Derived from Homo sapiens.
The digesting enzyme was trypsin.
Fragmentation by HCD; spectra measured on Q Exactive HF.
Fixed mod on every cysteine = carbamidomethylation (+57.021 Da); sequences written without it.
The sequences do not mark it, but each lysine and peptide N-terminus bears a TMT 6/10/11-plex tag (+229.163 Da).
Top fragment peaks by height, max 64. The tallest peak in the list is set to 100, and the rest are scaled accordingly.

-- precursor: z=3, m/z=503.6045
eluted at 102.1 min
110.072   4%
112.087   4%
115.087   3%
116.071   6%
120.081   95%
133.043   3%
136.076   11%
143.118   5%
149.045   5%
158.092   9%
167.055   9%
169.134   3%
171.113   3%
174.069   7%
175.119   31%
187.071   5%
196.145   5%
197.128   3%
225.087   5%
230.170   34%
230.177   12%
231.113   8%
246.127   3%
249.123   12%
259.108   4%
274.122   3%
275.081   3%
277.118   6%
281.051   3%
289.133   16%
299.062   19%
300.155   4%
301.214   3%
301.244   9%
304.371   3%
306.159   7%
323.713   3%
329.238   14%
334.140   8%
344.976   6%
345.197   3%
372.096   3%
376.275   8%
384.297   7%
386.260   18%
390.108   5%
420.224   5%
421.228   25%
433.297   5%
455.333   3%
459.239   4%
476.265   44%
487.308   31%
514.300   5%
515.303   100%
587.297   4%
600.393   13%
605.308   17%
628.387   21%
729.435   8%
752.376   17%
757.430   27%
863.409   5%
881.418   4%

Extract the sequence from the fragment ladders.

The precursor sits at m/z 503.6045 with charge 3+, so the neutral mass is 1507.792 Da.

From a start of water plus a proton (19.018), the y ions read from the C-terminal end:
y1 175.119: +156.101 = R
y2 306.159: +131.040 = M
y4 476.265: +170.106 = a gap consistent with A + V, or G + L/I
y5 605.308: +129.043 = E
y6 752.376: +147.068 = F
y7 881.418: +129.042 = E
From the last y ion up to MH+: 627.38 = an unresolved gap

Start at 1.007 (a proton) and follow the b series from the N-terminus:
b1 329.238: +328.231 = V with the terminal +229.16
b2 386.260: +57.022 = G
b3 515.303: +129.043 = E
b4 628.387: +113.084 = L/I
b5 757.430: +129.043 = E

What the steps support is VGELEFE<170.106>MR; they leave the rest open. L is written for L/I.

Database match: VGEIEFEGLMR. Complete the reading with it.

GL accounts for the 170.106 gap (calc. 170.106).
Calculated mass 1507.791 Da; observed 1507.792 Da.

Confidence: almost certain, 99%
Fragment ions:
  112.087 immonium R-NH3
  120.081 immonium F
  143.118 int. GL-CO
  158.092 y1-NH3
  171.113 int. GL
  175.119 y1
  187.071 int. GE
  230.170 cleaved tag
  249.123 int. EF-CO
  259.108 int. EF-H2O
  277.118 int. EF
  289.133 y2-NH3
  300.155 int. GEI
  301.244 a1
  306.159 y2
  329.238 b1
  334.140 int. FEG
  386.260 b2
  459.239 y4-NH3
  476.265 y4
  487.308 a3
  515.303 b3
  587.297 y5-H2O
  600.393 a4
  605.308 y5
  628.387 b4
  729.435 a5
  752.376 y6
  757.430 b5
  863.409 y7-H2O
  881.418 y7